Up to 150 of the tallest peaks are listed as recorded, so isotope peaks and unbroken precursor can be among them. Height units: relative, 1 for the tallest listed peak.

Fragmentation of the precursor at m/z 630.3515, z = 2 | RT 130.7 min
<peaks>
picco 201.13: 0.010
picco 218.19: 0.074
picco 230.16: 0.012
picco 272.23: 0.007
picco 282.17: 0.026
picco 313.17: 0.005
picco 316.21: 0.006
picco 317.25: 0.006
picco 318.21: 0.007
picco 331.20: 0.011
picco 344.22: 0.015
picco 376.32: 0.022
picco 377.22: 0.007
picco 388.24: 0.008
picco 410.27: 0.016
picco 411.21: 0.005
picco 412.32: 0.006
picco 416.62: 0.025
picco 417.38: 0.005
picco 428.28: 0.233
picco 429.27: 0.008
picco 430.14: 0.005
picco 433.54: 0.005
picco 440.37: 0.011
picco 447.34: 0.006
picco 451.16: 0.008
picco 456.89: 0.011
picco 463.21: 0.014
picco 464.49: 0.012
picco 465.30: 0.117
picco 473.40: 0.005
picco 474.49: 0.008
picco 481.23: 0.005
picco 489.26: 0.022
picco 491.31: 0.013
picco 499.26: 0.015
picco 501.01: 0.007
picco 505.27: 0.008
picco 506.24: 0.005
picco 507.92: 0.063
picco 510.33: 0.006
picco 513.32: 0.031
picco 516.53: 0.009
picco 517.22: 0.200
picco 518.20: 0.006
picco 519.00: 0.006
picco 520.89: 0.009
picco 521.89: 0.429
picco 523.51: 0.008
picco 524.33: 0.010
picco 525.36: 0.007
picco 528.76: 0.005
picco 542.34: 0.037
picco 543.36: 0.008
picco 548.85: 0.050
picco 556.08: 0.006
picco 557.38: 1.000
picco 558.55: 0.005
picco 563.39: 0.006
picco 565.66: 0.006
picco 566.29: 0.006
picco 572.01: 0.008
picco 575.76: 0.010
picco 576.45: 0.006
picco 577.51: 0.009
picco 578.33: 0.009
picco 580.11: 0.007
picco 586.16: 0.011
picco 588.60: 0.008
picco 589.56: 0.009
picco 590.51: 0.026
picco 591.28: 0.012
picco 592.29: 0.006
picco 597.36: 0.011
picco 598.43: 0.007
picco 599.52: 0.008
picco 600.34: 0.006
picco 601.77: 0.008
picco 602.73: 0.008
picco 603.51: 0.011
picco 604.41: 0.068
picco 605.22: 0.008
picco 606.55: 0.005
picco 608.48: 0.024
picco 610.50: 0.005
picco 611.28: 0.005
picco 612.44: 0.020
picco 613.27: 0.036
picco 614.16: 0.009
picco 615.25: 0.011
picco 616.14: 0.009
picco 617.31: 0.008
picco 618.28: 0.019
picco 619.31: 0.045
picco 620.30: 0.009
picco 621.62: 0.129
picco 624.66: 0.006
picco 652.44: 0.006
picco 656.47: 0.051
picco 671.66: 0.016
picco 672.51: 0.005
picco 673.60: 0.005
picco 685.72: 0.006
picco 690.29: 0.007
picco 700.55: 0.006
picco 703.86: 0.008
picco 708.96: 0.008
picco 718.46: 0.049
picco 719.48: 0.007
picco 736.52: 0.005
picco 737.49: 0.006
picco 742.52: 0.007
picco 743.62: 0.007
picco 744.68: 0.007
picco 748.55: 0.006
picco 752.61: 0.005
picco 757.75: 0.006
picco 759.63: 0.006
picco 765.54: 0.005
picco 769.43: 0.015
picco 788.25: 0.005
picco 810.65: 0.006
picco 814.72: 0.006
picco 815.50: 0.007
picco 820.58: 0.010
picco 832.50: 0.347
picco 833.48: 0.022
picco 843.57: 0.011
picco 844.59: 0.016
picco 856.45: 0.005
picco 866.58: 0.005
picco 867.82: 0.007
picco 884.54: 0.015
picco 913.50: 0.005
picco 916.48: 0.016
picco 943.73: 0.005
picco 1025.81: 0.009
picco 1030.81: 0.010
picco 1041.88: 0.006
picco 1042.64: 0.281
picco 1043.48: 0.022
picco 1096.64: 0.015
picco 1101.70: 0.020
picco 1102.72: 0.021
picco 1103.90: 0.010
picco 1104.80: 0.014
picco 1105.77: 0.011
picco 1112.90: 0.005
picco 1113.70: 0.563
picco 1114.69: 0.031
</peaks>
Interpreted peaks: 218.19 (y_2), 428.28 (y_4), 542.34 (y_5), 656.47 (y_6), 604.41 (b_3), 718.46 (b_4), 832.50 (b_5), 1042.64 (b_7), 1113.70 (b_8), 621.62 (parent-H2O(2+)), 429.27 (y_4 13C), 543.36 (y_5 13C), 605.22 (b_3 13C), 719.48 (b_4 13C), 833.48 (b_5 13C), 1043.48 (b_7 13C), 1114.69 (b_8 13C)
First choice: [+229.1629]-NFINNPLAQ
Assignment confidence: 0.99
Next best: none close
Explained intensity: 38%
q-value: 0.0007
Precursor neutral mass: 1258.688 Da
Order not shown by the fragments: N1-I3, P6-L7

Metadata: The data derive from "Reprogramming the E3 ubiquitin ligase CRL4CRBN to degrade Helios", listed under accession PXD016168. The sample material stems from Homo sapiens. Sample conditions: run type: fraction series; strain: Jurkat; material: cells; health: T-cell acute lymphoblastic leukemia cell line; time: 4 hours; tmt channels: vehicle (DMSO) x3, ALV1 1 µM, ALV2 1 µM; fraction: 14. Enzymatic digestion was performed using trypsin. Instrument: Orbitrap Fusion Lumos (fragmentation by CID). Low-resolution MS/MS; allow 0.5 m/z on fragment masses.